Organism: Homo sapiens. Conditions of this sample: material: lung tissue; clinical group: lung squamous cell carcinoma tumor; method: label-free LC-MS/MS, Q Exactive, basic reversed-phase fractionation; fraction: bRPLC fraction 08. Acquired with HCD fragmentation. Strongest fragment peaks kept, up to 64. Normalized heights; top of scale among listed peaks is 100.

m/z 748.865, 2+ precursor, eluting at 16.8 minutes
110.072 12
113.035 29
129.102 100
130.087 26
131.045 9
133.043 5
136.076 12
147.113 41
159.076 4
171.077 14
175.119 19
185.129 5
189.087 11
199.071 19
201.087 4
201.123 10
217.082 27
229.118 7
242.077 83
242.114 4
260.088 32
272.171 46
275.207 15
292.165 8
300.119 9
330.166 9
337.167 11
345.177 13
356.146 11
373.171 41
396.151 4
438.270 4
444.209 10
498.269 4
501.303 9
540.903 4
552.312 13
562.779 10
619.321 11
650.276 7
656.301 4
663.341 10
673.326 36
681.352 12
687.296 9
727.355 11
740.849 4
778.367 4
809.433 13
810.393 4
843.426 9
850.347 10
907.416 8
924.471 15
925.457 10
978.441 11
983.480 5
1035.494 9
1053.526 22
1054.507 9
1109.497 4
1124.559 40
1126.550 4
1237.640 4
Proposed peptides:
* (+43.01)-SELAEDKENYKK | 0.99
Modified residues: carbamylation on the N-terminus | Elemental formula: C63H101N17O25 | Calculated monoisotopic mass: 1495.7155 Da | Matched intensity: 56% | Bonds covered: 10 of 11 | Protein's organism: Homo sapiens | Order taken from the database: D6-K7
Fragment ions: 147.113 (y1) | 275.207 (y2) | 438.270 (y3) | 552.312 (y4) | 681.352 (y5) | 924.471 (y7) | 1053.526 (y8) | 1124.559 (y9) | 562.779 (y9++) | 1237.640 (y10) | 619.321 (y10++) | 131.045 (b1) | 260.088 (b2) | 373.171 (b3) | 444.209 (b4) | 129.102 (y1-H2O) | 130.087 (y1-NH3) | 663.341 (y5-H2O) | 1035.494 (y8-H2O) | 242.077 (b2-H2O) | 345.177 (a3) | 185.129 (internal-LA) | 201.087 (internal-AE) | 292.165 (internal-YK) | 136.076 (Imm-Y)